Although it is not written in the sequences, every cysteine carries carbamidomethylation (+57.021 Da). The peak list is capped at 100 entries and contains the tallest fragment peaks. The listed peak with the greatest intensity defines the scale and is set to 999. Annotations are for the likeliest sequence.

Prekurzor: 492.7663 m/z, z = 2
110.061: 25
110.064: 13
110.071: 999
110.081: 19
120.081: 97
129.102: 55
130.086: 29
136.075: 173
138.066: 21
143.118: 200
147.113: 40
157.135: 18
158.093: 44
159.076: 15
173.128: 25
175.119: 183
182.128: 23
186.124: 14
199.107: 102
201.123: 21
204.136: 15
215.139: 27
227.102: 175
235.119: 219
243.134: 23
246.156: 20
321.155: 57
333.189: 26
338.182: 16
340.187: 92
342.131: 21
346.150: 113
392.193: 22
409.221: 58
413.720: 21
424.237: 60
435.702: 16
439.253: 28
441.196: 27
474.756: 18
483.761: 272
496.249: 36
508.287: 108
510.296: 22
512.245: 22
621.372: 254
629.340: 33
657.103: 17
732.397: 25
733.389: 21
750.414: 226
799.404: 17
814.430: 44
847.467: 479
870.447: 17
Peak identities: 110.071 immonium H; 136.075 immonium Y; 158.093 y1-NH3; 175.119 y1; 199.107 int(PE-CO); 215.139 int(EI-CO); 227.102 int(PE); 235.119 b2; 243.134 int(EI); 321.155 y2-NH3; 338.182 y2; 340.187 int(PEI); 346.150 b3-H2O; 392.193 y3-NH3; 409.221 y3; 424.237 y7^2+; 439.253 int(PEIV); 483.761 precursor-H2O^2+; 508.287 y4; 510.296 int(PEIVA); 621.372 y5; 629.340 b6-H2O; 732.397 y6-H2O; 733.389 y6-NH3; 750.414 y6; 847.467 y7
Possible peptides:
1) HPEIVAYR, probability 99%
PTMs: none | Formula: C45H69N13O12 | Calculated mass: 983.5189 Da | Error: -0.8 ppm | Intensity explained: 80% | Cleavages seen: 7 of 7 | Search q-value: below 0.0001 | Source protein: Succinate--CoA ligase [ADP-forming] subunit beta (sucC, Q1LR71) | Protein positions: 226-233 | Neutral mass: 983.518 Da | Order not shown by the fragments: none

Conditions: Organism: Cupriavidus metallidurans CH34. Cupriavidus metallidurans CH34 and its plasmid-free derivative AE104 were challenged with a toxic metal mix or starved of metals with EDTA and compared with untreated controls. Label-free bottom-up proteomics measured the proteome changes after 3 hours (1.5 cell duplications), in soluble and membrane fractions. Experimental condition: medium: Tris-buffered mineral salt medium with sodium gluconate. Protein digestion was performed with trypsin. The instrument in this experiment was Orbitrap Exploris 480; ions were fragmented by HCD.